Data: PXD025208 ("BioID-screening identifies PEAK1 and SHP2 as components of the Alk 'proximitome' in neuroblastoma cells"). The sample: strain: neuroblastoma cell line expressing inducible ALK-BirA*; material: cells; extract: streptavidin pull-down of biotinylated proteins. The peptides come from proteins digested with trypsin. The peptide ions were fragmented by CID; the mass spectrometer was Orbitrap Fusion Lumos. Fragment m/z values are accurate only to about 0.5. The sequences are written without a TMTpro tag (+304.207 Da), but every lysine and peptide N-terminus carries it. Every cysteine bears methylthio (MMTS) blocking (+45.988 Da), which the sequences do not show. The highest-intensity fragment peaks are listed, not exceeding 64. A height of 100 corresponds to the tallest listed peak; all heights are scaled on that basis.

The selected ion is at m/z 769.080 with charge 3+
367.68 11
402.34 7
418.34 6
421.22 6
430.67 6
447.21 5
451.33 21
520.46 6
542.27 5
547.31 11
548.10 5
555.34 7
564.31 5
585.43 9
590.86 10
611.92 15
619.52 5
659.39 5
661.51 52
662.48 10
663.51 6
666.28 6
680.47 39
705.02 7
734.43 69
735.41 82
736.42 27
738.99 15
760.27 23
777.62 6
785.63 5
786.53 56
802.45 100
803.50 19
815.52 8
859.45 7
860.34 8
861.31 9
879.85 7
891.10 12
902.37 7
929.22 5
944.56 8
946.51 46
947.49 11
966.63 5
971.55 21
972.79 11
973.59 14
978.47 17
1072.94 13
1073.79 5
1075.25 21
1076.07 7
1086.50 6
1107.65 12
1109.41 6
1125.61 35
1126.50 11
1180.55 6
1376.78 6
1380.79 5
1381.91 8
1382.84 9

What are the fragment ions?
451.33 [y1 +K], 734.43 [y3 +PW], 367.68 [y3^2], 946.51 [y5 +PD], 542.27 [y6^2 +H], 1180.55 [y7 +P], 590.86 [y7^2], 879.85 [y12^2], 944.56 [y13^2 +E], 418.34 [b1 +L], 547.31 [b2 +E], 661.51 [b3 +N], 815.52 [b5 +PG], 978.47 [b6 +Y], 1125.61 [b7 +F], 611.92 [b8^2 +P], 680.47 [b9^2 +H], 786.53 [b11^2 +PD], 1107.65 [b7-18], 662.48 [b3 13C], 947.49 [y5 13C], 1126.50 [b7 13C]

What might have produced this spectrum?
LENPGYFPHPDPWK
Probability correct: 99%

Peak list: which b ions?
b1, b2, b3, b5, b6, b7, b8, b9 and b11.

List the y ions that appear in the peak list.
y1, y3, y5, y6, y7, y12 and y13.